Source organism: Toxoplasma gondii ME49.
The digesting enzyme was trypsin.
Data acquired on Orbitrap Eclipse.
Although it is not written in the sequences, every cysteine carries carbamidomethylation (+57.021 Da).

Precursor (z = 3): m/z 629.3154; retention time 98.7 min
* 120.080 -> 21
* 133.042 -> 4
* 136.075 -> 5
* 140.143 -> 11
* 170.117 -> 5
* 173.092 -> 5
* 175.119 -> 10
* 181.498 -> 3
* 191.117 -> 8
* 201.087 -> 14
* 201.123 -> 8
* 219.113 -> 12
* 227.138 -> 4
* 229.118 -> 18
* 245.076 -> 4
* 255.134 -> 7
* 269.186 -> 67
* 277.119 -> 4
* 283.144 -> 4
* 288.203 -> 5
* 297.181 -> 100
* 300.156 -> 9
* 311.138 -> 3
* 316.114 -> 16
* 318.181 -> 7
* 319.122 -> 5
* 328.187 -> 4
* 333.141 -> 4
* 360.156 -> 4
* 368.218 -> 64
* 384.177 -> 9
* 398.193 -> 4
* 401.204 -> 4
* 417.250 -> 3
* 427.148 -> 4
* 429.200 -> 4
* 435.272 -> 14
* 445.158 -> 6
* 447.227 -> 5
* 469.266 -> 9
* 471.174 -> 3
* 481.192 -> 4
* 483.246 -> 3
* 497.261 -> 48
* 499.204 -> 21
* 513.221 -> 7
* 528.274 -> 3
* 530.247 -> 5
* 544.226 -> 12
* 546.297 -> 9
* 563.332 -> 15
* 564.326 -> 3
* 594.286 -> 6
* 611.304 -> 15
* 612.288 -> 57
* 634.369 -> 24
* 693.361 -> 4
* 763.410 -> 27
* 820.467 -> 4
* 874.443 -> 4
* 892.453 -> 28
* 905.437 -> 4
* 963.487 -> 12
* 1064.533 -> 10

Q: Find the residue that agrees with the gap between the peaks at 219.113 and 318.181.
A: The observed gap, 99.068, agrees with the residue mass of valine (V), 99.068.

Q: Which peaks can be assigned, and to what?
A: y1 175.119 | y2 288.203 | y3 435.272 | y4 563.332 | y5 634.369 | y6 763.410 | y7 892.453 | y8 963.487 | y9 1064.533 | b2 219.113 | b3 318.181 | b4 417.250 | b5 546.297 | b6 693.361 | y7-H2O 874.443 | b8-H2O 905.437 | a2 191.117 | VVE internal 328.187 | Imm-F 120.080

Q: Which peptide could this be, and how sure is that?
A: FAVVEFETAEEAQFLR
Probability: 99%

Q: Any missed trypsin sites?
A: Zero missed sites.

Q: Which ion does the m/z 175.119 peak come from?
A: The ion observed at m/z 175.119 is y1. It represents the last residue (R), charge 1+.

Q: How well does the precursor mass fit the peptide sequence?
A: Referenced to the computed m/z of 629.3159, the error is -0.7 ppm.